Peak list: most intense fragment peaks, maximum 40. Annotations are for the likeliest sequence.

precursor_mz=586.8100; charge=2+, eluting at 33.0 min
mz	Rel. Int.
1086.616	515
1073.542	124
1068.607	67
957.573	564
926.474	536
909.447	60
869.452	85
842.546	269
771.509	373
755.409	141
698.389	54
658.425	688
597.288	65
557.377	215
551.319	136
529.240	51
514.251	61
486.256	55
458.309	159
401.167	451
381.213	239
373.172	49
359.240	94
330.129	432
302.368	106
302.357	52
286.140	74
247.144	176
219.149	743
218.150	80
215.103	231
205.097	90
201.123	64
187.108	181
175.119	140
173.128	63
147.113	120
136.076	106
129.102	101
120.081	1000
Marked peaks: immonium F at 120.081, a2 at 219.149, y9 at 926.474, y3 at 381.213, b2 at 247.144, y7 at 755.409, y5 at 551.319, y10 at 1073.542, y1 at 147.113, immonium Y at 136.076, y1-H2O at 129.102, int FG at 205.097, y8 at 869.452, y2 at 218.150, y2-NH3 at 201.123, y9-NH3 at 909.447, y6 at 698.389
Suggested sequence: VFGNGFGIYAK [very high]
Matched intensity: 44% | Cleavages seen: 9 of 10 | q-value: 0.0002 | Termini: one end was not made by the enzyme | Order taken from the database: G7-I8

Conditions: Taxon: Legionella pneumophila. The protease here was trypsin. Acquisition details: instrument Q Exactive, fragmentation HCD.